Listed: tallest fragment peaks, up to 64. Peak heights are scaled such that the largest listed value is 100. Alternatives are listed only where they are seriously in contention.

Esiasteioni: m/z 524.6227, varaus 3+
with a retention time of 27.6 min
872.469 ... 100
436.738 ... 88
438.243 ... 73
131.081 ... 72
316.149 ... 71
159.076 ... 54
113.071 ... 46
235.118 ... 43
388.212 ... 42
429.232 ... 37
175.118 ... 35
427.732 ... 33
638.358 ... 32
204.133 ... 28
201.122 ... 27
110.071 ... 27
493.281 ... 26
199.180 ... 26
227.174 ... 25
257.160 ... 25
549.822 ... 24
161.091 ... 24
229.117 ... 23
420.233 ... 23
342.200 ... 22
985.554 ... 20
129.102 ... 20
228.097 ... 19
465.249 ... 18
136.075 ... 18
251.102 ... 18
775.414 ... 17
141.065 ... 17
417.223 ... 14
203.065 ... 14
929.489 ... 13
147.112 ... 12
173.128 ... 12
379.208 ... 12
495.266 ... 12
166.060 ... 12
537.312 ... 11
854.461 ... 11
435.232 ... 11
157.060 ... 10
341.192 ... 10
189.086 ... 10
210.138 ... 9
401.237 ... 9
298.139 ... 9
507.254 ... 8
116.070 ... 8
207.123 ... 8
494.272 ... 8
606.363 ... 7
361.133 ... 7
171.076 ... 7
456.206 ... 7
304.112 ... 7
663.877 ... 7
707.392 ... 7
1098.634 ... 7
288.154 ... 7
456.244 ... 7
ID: SDASLLLRAAGDQVR
Confidence: 75%
Close rivals: -
Interpreted peaks:
872.469 ... 100 "y8"
436.738 ... 88 "y8++"
438.243 ... 73 "unknown"
131.081 ... 72 "unknown"
316.149 ... 71 "unknown"
159.076 ... 54 "unknown"
113.071 ... 46 "unknown"
235.118 ... 43 "unknown"
388.212 ... 42 "unknown"
429.232 ... 37 "unknown"
175.118 ... 35 "y1"
427.732 ... 33 "y8-H2O++"
638.358 ... 32 "unknown"
204.133 ... 28 "unknown"
201.122 ... 27 "unknown"
110.071 ... 27 "unknown"
493.281 ... 26 "y9++"
199.180 ... 26 "unknown"
227.174 ... 25 "unknown"
257.160 ... 25 "y2-NH3"
549.822 ... 24 "y10++"
161.091 ... 24 "unknown"
229.117 ... 23 "unknown"
420.233 ... 23 "b8-NH3++"
342.200 ... 22 "unknown"
985.554 ... 20 "y9"
129.102 ... 20 "unknown"
228.097 ... 19 "unknown"
465.249 ... 18 "unknown"
136.075 ... 18 "unknown"
251.102 ... 18 "unknown"
775.414 ... 17 "unknown"
141.065 ... 17 "unknown"
417.223 ... 14 "unknown"
203.065 ... 14 "b2"
929.489 ... 13 "unknown"
147.112 ... 12 "unknown"
173.128 ... 12 "unknown"
379.208 ... 12 "unknown"
495.266 ... 12 "unknown"
166.060 ... 12 "unknown"
537.312 ... 11 "unknown"
854.461 ... 11 "y8-H2O"
435.232 ... 11 "unknown"
157.060 ... 10 "unknown"
341.192 ... 10 "unknown"
189.086 ... 10 "unknown"
210.138 ... 9 "unknown"
401.237 ... 9 "unknown"
298.139 ... 9 "unknown"
507.254 ... 8 "unknown"
116.070 ... 8 "unknown"
207.123 ... 8 "unknown"
494.272 ... 8 "unknown"
606.363 ... 7 "y11++"
361.133 ... 7 "b4"
171.076 ... 7 "unknown"
456.206 ... 7 "b5-H2O"
304.112 ... 7 "unknown"
663.877 ... 7 "unknown"
707.392 ... 7 "unknown"
1098.634 ... 7 "y10"
288.154 ... 7 "unknown"
456.244 ... 7 "unknown"

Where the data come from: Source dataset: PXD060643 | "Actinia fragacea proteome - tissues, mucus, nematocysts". Taxonomy: Actinia fragacea. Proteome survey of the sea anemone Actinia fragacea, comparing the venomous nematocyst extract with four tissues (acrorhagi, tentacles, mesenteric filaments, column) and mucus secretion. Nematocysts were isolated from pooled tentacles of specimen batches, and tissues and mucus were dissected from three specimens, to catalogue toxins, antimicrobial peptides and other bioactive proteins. The sample was digested using trypsin. Data acquired on Q Exactive HF.